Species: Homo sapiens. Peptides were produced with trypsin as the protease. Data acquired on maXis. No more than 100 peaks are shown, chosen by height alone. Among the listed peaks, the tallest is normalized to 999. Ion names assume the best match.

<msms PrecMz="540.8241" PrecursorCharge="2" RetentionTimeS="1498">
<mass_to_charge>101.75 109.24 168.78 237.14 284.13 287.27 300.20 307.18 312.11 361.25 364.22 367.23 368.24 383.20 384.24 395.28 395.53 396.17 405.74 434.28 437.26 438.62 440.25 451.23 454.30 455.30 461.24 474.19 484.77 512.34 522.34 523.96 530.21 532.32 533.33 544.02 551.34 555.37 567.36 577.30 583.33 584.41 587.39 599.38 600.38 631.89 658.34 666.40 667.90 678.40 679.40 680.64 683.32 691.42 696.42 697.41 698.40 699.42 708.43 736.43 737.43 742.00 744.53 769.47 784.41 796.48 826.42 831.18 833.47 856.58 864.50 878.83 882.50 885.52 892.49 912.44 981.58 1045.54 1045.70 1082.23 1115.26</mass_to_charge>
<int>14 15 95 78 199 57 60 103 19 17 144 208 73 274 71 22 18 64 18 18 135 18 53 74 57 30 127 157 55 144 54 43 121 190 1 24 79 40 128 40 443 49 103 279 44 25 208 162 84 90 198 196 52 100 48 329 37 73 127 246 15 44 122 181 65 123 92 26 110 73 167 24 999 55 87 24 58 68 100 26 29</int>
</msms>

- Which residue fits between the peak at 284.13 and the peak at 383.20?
  Observed difference: 99.07. Matching residue: valine (V). Residue mass: 99.07.

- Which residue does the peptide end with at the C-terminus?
  Glutamine, written Q.

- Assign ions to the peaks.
  y2	284.13
y3	383.20
y5	583.33
y6	696.42
y8	882.50
y9	981.58
b6	599.38
y6-H2O	678.40
y8-H2O	864.50
b4-H2O	367.23
precursor-NH3^2	532.32

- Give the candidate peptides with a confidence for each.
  {"VVSVLTVVHQ": "firm"}

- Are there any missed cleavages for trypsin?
  Missed cleavages: none.

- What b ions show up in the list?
  b6.

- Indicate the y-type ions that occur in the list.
  y2, y3, y5, y6, y8 and y9.